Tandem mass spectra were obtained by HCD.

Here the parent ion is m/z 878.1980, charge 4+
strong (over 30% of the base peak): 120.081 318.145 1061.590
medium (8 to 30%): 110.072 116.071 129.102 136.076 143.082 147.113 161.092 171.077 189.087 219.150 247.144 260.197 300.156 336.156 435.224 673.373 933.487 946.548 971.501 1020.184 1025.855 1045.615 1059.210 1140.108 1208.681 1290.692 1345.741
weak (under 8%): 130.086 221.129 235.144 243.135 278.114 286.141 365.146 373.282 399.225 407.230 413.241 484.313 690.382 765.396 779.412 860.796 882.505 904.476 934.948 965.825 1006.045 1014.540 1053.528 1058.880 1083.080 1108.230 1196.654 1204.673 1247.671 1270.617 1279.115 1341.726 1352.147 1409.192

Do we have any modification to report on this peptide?
None to report.

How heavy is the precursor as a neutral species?
The m/z less the proton mass (1.00728), all multiplied by 4, is 3508.763 Da.

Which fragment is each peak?
110.072 is immonium H, 120.081 is immonium F, 129.102 is y1-18, 130.086 is y1-17, 136.076 is immonium Y, 147.113 is y1, 161.092 is a2, 171.077 is b2-18, 189.087 is b2, 219.150 is internal-FV-28, 243.135 is internal-LE, 247.144 is internal-FV, 260.197 is y2, 278.114 is internal-YN, 318.145 is b3-18, 336.156 is b3, 365.146 is internal-YNS, 373.282 is y3, 407.230 is a4, 435.224 is b4, 484.313 is y4-18, 673.373 is y11^2, 860.796 is y22^3, 904.476 is y23^3, 933.487 is y24^3, 946.548 is y8, 971.501 is y25^3, 1006.045 is y17-17^2, 1025.855 is y26^3, 1045.615 is y9, 1058.880 is y27^3, 1059.210 is y27^3 13C, 1083.080 is y18^2, 1140.108 is y19^2, 1196.654 is y20^2, 1208.681 is y10, 1290.692 is y22^2, 1345.741 is y11

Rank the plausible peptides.
STFVYNSMSTINHQALEQLHYVTELTELIK 0.99

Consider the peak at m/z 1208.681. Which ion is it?
m/z 1208.681 = y10; the last 10 residues (YVTELTELIK), charge 1+.

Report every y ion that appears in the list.
y1, y2, y3, y8, y9, y10, y11, y18, y19, y20, y22, y23, y24, y25, y26 and y27.

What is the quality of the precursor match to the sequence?
The theoretical value, m/z 878.1960, yields a relative error of +2.3 ppm.